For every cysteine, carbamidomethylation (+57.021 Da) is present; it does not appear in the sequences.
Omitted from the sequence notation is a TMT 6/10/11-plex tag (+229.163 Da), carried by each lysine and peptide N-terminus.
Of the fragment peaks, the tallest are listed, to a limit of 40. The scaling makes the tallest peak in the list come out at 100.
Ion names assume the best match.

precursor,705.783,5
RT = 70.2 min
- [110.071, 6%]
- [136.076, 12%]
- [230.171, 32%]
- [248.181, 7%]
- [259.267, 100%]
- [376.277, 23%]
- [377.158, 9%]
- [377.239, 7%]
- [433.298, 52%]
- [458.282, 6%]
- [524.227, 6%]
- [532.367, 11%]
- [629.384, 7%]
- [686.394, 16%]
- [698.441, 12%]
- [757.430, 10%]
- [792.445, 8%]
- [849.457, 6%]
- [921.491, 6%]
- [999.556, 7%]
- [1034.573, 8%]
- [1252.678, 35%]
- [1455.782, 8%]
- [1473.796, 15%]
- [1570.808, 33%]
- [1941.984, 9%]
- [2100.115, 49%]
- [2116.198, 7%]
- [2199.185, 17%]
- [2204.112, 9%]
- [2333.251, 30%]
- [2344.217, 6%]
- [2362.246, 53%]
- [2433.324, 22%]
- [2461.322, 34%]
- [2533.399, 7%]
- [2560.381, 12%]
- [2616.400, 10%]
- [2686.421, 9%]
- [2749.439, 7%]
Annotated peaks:
376.277,y1 +K
433.298,y2 +G
532.367,y3 +V
458.282,b2 +EV
686.394,b4 +ID
757.430,b5 +A
999.556,b7 +IE
1455.782,b10 +HYR
1570.808,b11 +N[Deamidated]
2100.115,b14 +GKD
2199.185,b15 +V
2362.246,b16 +Y
2461.322,b17 +V
2560.381,b18 +V
629.384,y4-NH3
2749.439,y20-H2O
2433.324,a17
110.071,imm. H
136.076,imm. Y
230.171,tag ion
Candidate peptides:
- EVIDAIEHYRN[Deamidated]GKDVYVVGCTNVGK at M+1	high
Elemental formula: C147[13C]12H254N37[15N]3O47S | Calculated monoisotopic mass: 3522.8749 Da | Share of listed intensity explained: 58% | Backbone bonds with an ion: 14 of 24 | Measured neutral mass: 3523.879 Da (M+1 peak)

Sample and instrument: The material is from Bacillus subtilis PY79. Sample conditions: strain: PY79; material: mature spores; extract: high pH reversed-phase peptide fraction; fraction: 4. Peptides were produced with trypsin as the protease. What were the spectra measured on? Orbitrap Fusion.